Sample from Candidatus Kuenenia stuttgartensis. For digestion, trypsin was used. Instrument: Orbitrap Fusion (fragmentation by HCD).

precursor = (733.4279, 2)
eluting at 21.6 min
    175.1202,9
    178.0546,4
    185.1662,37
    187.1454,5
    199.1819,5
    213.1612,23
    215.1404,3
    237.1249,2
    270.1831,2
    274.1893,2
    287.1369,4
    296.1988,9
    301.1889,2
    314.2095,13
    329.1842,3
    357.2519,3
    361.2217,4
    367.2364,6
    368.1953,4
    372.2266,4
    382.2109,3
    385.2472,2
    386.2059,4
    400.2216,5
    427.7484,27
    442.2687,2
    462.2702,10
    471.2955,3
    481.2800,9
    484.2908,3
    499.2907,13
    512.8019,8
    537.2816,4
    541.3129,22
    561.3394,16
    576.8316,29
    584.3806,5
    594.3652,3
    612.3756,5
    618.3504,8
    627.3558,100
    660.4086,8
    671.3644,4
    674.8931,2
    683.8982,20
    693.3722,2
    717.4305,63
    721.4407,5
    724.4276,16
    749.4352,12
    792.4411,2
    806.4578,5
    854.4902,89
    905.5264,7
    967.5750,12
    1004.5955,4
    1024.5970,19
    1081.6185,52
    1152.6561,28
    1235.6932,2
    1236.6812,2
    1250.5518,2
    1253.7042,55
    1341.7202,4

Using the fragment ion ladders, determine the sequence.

Precursor record: m/z 733.4279 | charge 2+ | neutral mass 1464.841 Da.

y-ion ladder, read starting at the C-terminus, from H2O plus a proton (19.018):
y1 175.1202: +156.1024 = R
y2 274.1893: +99.0691 = V
y3 361.2217: +87.0324 = S
y4 462.2702: +101.0485 = T
y5 561.3394: +99.0692 = V
y6 660.4086: +99.0692 = V
y7 717.4305: +57.0219 = G
y8 854.4902: +137.0597 = H
y9 967.5750: +113.0848 = L/I
y10 1024.5970: +57.0220 = G
y11 1081.6185: +57.0215 = G
y12 1152.6561: +71.0376 = A
y13 1253.7042: +101.0481 = T
Delta (MH+ - last y): 212.14 = possibly L/I + V

In the b series, reading runs from the N-terminus and begins at a proton (1.007):
b2 213.1612: +212.1539 = possibly L/I + V
b3 314.2095: +101.0483 = T
b4 385.2472: +71.0377 = A
b5 442.2687: +57.0215 = G
b6 499.2907: +57.0220 = G
b7 612.3756: +113.0849 = L/I
b8 749.4352: +137.0596 = H
b9 806.4578: +57.0226 = G
b10 905.5264: +99.0686 = V
b11 1004.5955: +99.0691 = V

Result: {212.1539}TAGGLHGVVTSVR, incomplete where a mass is shown. L = Leu or Ile.

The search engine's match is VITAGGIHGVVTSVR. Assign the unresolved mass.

212.1539: VI, 212.152 by calculation
Its calculated mass is 1464.841 Da, and the precursor gives 1464.841.

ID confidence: 99%
Ions assigned:
* 627.3558 = y13(2+)
* 854.4902 = y8
* 717.4305 = y7
* 1253.7042 = y13
* 1081.6185 = y11
* 185.1662 = a2
* 576.8316 = y12(2+)
* 1152.6561 = y12
* 427.7484 = y8(2+)
* 213.1612 = b2
* 541.3129 = y11(2+)
* 683.8982 = y14(2+)
* 1024.5970 = y10
* 724.4276 = precursor-H2O(2+)
* 561.3394 = y5
* 314.2095 = b3
* 499.2907 = b6
* 967.5750 = y9
* 749.4352 = b8
* 462.2702 = y4
* 175.1202 = y1
* 296.1988 = b3-H2O
* 481.2800 = b6-H2O
* 618.3504 = y13-H2O(2+)
* 512.8019 = y10(2+)
* 660.4086 = y6
* 905.5264 = b10
* 367.2364 = b4-H2O
* 187.1454 = int IT-CO
* 806.4578 = b9
* 612.3756 = b7
* 584.3806 = a7
* 721.4407 = a8
* 1004.5955 = b11
* 287.1369 = int TAGG
* 361.2217 = y3
* 215.1404 = int IT
* 357.2519 = a4
* 471.2955 = a6
* 594.3652 = b7-H2O
* 484.2908 = y9(2+)
* 1236.6812 = y13-NH3
* 674.8931 = y14-H2O(2+)
* 442.2687 = b5
* 385.2472 = b4
* 1235.6932 = y13-H2O
* 274.1893 = y2